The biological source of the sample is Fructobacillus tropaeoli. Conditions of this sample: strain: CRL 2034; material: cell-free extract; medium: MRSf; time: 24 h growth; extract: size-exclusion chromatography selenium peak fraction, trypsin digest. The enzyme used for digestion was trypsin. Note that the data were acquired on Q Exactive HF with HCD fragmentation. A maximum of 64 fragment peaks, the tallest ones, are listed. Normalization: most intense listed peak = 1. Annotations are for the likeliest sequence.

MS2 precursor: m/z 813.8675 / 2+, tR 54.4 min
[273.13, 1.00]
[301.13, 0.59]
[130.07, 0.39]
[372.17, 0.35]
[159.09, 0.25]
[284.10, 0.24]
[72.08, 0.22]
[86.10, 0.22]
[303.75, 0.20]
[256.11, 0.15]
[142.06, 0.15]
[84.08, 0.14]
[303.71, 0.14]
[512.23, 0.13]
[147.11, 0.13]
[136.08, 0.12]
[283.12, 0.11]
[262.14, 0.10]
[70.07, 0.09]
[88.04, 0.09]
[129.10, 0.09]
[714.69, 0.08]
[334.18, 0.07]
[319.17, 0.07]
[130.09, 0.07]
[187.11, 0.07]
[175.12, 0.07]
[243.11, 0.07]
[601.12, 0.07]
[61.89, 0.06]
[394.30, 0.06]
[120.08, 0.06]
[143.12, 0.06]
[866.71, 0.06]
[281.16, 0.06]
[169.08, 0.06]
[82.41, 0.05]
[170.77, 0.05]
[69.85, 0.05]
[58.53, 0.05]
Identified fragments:
m/z 147.11: y1 +K
m/z 262.14: y2 +D
m/z 512.23: y4 +SY
m/z 301.13: b2 +NW
m/z 372.17: b3 +A
m/z 129.10: y1-H2O
m/z 130.09: y1-NH3
m/z 283.12: b2-H2O
m/z 284.10: b2-NH3
m/z 273.13: a2
m/z 72.08: imm V
m/z 84.08: imm K-NH3
m/z 86.10: imm L/I
m/z 88.04: imm D
m/z 136.08: imm Y
m/z 159.09: imm W
Call: NWATGEVLEDSYDK
Confidence: very likely
Intensity explained: 63%; Cleavages seen: 5 of 13; Measured neutral mass: 1625.720 Da